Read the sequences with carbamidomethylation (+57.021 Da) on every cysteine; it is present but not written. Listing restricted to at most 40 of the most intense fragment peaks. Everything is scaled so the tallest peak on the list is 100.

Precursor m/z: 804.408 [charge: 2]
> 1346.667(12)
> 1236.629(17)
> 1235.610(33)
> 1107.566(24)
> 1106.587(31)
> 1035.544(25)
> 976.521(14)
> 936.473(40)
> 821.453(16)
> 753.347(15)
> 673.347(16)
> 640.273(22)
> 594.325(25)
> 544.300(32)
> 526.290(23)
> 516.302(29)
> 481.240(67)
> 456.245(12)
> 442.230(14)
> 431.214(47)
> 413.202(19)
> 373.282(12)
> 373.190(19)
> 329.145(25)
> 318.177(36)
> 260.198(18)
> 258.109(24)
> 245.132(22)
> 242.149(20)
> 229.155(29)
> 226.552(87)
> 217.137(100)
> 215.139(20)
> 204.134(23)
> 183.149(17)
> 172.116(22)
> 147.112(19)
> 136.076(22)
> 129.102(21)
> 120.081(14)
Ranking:
- MLQEAVDNLIYNGK	0.99
Mods: none
Molecular formula: C70H114N18O23S
Bond coverage: 11 of 13
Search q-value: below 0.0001
Source protein: DNA-directed RNA polymerase subunit beta' (rpoC, H9UF08)
Protein's organism: Fervidobacterium pennivorans
Peak identities: 217.137 = a2; 481.240 = y4; 936.473 = y8; 318.177 = y3; 1106.587 = y10; 1035.544 = y9; 329.145 = internal QEA; 594.325 = y5; 258.109 = internal QE; 204.134 = y2; 136.076 = imm(Y); 245.132 = b2; 129.102 = y1-H2O; 242.149 = internal LQ; 147.112 = y1; 373.190 = b3; 821.453 = y7; 673.347 = y12-H2O²⁺; 442.230 = internal LQEA; 1346.667 = y12-NH3; 456.245 = internal DNLI

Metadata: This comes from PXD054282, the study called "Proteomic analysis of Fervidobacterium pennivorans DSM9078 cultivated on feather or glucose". Sample origin: Fervidobacterium pennivorans DSM 9078. Enzymatic digestion was performed using trypsin. For these measurements the instrument was Orbitrap Exploris 480.